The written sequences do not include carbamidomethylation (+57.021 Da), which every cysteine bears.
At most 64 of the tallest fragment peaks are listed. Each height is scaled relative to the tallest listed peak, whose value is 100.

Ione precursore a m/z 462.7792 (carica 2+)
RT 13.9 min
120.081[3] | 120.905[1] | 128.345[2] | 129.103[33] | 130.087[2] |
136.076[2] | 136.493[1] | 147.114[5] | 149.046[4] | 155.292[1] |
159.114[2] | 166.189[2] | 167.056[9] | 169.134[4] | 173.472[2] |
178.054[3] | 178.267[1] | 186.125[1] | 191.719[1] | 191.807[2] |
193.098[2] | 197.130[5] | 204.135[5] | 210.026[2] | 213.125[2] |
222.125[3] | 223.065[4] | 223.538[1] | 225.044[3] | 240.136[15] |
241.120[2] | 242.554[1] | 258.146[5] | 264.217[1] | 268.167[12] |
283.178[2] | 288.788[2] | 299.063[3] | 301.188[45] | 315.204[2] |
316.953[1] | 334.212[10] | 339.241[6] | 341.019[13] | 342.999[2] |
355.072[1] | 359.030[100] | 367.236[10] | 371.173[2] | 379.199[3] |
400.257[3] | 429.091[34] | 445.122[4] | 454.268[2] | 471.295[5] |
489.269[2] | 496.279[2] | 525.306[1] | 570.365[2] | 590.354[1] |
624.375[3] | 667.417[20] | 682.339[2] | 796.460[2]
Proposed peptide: KEPVAVPGK (near certain)
Modified residues: none
Chemical formula: C42H73N11O12
Precursor error: -0.2 ppm
Explained intensity: 43%
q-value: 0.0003
Protein's organism: Kuenenia stuttgartiensis
Labelled peaks: 301.19 y3, 129.10 y1-H2O, 667.42 y7, 240.14 b2-H2O, 268.17 int. PVA, 367.24 int. PVAV, 334.21 y7^2, 471.30 y5, 204.14 y2, 147.11 y1, 258.15 b2, 400.26 y4, 624.38 b6, 570.37 y6, 241.12 b2-NH3, 283.18 y3-H2O, 796.46 y8, 130.09 y1-NH3, 454.27 b4, 186.13 y2-H2O, 525.31 b5

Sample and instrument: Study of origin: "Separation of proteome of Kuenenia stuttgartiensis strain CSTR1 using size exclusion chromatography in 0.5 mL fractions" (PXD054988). Organism: Candidatus Kuenenia stuttgartensis. Sample details: run type: fraction series; strain: CSTR1; material: cell extract; extract: size exclusion fraction F3 (0.5 mL); fraction: F3. Proteolytic enzyme: trypsin. Tandem mass spectra were obtained on Orbitrap Fusion by means of HCD fragmentation.